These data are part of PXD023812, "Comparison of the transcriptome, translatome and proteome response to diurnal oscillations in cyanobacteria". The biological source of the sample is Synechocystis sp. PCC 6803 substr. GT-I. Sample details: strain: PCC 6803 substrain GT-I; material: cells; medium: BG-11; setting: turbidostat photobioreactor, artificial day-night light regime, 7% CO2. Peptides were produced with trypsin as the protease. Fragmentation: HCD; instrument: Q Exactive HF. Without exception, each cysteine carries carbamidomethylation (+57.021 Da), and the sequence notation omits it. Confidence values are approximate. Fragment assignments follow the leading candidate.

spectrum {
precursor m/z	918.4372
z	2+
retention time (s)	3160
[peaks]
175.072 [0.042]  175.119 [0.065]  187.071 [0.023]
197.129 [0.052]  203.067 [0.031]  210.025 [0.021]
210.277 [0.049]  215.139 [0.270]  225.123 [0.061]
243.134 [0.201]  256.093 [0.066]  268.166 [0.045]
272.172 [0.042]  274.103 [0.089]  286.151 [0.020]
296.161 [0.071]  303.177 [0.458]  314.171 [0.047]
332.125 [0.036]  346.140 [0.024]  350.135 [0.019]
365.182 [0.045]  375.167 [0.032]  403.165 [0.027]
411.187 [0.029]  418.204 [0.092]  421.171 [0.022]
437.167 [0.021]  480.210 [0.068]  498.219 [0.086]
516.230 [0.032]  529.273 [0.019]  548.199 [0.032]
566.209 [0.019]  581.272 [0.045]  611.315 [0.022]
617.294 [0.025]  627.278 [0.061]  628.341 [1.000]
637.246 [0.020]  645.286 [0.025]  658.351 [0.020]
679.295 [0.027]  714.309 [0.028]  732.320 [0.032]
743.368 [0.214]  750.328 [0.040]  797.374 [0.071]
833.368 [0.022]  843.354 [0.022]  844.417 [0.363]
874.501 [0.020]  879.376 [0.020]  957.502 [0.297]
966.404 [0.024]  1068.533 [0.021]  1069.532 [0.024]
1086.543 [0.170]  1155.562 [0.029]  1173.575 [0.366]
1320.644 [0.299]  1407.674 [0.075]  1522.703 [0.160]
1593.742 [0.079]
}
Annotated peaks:
- 175.119: y1 +R
- 303.177: y2 +Q
- 418.204: y3 +D
- 628.341: y5 +PI
- 743.368: y6 +D
- 844.417: y7 +T
- 957.502: y8 +L
- 1086.543: y9 +E
- 1173.575: y10 +S
- 1320.644: y11 +F
- 1407.674: y12 +S
- 1522.703: y13 +N[Deamidated]
- 1593.742: y14 +A
- 797.374: y14^2+
- 243.134: b2 +EL
- 314.171: b3 +A
- 516.230: b5 +N[Deamidated]S
- 750.328: b7 +FS
- 879.376: b8 +E
- 286.151: y2-NH3
- 611.315: y5-NH3
- 1068.533: y9-H2O
- 1155.562: y10-H2O
- 225.123: b2-H2O
- 296.161: b3-H2O
- 411.187: b4-H2O
- 498.219: b5-H2O
- 645.286: b6-H2O
- 732.320: b7-H2O
- 215.139: a2
- 175.072: int. N[Deamidated]S-CO
- 187.071: int. AN[Deamidated]
- 203.067: int. N[Deamidated]S
- 256.093: int. AN[Deamidated]S-H2O
- 274.103: int. AN[Deamidated]S
- 332.125: int. N[Deamidated]SF-H2O
- 350.135: int. N[Deamidated]SF
- 421.171: int. AN[Deamidated]SF
- 437.167: int. N[Deamidated]SFS
- 1069.532: y9-H2O 13C
Candidate: ELAN[Deamidated]SFSELTDPIDQR 99%
Chemical formula: C78H122N20O31; Precursor error: +0.7 ppm; Intensity explained: 87%; Cleavages seen: 13 of 15; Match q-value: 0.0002; Species: Synechocystis sp.; Residues whose order the peaks leave open: E1-L2, P12-I13